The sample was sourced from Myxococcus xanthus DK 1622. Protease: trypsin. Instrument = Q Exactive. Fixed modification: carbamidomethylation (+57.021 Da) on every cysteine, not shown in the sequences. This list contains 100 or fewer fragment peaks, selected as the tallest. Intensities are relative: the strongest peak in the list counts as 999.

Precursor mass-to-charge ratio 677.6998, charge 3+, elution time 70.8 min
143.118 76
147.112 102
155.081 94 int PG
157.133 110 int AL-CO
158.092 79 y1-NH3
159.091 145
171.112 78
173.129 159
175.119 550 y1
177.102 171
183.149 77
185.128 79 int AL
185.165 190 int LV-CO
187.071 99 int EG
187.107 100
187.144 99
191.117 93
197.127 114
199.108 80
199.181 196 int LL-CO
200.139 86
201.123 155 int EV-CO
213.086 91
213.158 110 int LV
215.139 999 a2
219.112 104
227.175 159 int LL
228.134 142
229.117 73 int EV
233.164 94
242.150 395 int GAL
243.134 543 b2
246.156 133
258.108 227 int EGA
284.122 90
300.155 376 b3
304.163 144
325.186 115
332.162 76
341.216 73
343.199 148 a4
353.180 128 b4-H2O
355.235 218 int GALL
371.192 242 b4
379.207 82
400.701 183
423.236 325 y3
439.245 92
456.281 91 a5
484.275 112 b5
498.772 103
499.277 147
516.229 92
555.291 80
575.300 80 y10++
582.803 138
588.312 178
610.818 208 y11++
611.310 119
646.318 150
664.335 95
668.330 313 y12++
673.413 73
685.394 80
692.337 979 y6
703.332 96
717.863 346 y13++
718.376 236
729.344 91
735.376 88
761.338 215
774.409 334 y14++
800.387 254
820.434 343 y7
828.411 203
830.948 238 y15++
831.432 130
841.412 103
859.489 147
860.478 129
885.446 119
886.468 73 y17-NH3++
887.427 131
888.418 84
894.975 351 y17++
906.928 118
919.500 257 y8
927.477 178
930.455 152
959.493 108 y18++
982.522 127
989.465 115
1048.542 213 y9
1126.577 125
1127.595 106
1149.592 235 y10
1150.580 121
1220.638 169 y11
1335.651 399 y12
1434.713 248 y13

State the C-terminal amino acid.
Arginine, written R.

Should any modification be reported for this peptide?
The answer is no.

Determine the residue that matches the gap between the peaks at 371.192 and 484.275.
Taking the difference yields 113.083, in agreement with leucine or isoleucine (L/I), residue mass 113.084.

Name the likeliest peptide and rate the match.
IEGALLVDATEVKPGDTFR (99%)

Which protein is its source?
Membrane protein (MXAN_0289, Q1DFK4), residues 45 to 63.

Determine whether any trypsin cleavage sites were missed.
No, none.